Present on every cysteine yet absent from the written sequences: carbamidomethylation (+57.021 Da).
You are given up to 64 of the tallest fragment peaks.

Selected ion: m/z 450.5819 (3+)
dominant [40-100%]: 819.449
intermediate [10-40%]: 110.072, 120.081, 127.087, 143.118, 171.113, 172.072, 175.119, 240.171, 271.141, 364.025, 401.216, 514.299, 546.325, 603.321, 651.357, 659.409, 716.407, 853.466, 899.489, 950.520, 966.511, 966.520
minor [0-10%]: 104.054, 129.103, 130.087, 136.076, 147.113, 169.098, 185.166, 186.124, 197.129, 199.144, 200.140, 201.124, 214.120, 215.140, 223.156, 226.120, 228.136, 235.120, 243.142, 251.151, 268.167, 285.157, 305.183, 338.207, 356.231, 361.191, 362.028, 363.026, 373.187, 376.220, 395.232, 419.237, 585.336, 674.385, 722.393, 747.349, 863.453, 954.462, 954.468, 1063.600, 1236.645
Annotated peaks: 110.072 Imm-H, 120.081 Imm-F, 143.118 a2, 171.113 b2, 175.119 y1, 271.141 int. GNV, 285.157 b3, 361.191 int. NVF, 401.216 y3, 514.299 y4, 651.357 y5, 722.393 y6, 819.449 y7, 966.520 y8, 1236.645 y11
Best candidate: LGNVFPAHLPER, probability 99%
Theoretical neutral mass: 1348.7252 Da
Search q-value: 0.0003
From protein: Quinone-dependent D-lactate dehydrogenase (dld, A0ABD0BRJ8)
Residues whose order the peaks leave open: P10-E11

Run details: Sample source (organism): Enterobacter cloacae. Sample conditions: strain: ATCC 23355; material: cell lysate; extract: streptavidin enrichment of click-labelled proteins. The enzyme used for digestion was trypsin. The instrument used was Q Exactive Plus. Fragments with a clear isotope pattern were recalculated as singly charged ions.